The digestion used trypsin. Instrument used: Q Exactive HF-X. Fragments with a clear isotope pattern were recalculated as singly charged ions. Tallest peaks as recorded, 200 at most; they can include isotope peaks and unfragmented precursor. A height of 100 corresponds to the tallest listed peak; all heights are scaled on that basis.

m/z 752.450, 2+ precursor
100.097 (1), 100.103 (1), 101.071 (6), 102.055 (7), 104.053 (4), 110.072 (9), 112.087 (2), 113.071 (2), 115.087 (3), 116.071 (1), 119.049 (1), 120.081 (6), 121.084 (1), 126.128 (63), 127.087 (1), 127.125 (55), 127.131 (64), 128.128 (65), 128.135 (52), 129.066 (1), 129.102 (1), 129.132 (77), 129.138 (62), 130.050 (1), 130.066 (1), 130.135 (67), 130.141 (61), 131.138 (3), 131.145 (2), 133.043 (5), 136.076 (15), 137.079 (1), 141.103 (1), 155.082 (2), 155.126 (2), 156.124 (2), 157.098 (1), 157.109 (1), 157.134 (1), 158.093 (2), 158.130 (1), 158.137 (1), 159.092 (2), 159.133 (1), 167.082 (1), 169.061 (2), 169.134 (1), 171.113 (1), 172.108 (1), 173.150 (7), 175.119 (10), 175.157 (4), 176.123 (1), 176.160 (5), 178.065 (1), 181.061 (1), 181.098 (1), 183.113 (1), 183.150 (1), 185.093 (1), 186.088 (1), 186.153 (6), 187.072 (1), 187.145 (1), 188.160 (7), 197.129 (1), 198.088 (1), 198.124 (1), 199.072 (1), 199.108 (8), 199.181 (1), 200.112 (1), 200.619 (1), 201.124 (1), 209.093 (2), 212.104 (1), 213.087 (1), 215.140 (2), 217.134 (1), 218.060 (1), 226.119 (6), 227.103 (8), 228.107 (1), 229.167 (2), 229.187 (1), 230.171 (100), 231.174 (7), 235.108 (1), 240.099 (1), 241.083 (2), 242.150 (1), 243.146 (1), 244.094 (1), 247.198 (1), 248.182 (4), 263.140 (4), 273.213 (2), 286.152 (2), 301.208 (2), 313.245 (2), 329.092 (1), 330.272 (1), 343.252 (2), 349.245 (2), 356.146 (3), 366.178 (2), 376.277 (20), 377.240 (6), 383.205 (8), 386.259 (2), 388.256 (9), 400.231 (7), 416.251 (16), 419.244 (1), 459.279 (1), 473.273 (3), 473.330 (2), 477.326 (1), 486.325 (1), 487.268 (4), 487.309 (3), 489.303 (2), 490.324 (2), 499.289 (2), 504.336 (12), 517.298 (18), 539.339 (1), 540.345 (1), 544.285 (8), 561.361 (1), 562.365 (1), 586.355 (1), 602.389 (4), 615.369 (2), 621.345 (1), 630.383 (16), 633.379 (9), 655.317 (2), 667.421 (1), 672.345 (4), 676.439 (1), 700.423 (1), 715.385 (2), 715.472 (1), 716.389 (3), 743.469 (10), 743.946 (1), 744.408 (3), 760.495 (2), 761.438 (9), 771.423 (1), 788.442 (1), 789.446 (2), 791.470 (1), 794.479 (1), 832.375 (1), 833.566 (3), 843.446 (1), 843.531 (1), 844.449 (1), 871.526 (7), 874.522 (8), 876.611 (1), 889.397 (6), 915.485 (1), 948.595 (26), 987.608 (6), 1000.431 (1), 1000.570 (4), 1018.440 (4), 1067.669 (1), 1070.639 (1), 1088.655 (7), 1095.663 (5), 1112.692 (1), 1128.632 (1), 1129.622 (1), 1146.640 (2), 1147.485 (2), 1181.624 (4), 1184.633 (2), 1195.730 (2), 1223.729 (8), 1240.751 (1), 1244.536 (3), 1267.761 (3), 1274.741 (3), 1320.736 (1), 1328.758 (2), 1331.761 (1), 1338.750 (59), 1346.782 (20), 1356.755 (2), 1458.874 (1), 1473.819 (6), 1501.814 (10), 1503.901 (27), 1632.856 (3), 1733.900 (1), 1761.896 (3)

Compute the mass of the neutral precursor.
1502.885 Da = 2 × (m/z − 1.00728).

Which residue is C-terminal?
Residue: lysine (K).

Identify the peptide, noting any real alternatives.
(tmt)-WTLLQEQK(tmt)
Estimated confidence: very strong

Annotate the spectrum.
376.277 y1 +K(tmt)
504.336 y2 +Q
633.379 y3 +E
761.438 y4 +Q
874.522 y5 +L
987.608 y6 +L
1088.655 y7 +T
416.251 b1 +(tmt)-W
517.298 b2 +T
630.383 b3 +L
743.469 b4 +L
871.526 b5 +Q
1000.570 b6 +E
1128.632 b7 +Q
486.325 y2-H2O
487.309 y2-NH3
615.369 y3-H2O
744.408 y4-NH3
1070.639 y7-H2O
499.289 b2-H2O
388.256 a1
489.303 a2
602.389 a3
715.472 a4
843.531 a5
743.946 precursor-NH3^2
1503.901 precursor
101.071 Imm-Q
102.055 Imm-E
159.092 Imm-W
230.171 whole tag
126.128 reporter
127.125 reporter
127.131 reporter
128.128 reporter
128.135 reporter
129.132 reporter
129.138 reporter
130.135 reporter
130.141 reporter
131.138 reporter
131.145 reporter
231.174 whole tag iso1

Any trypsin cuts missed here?
None were missed.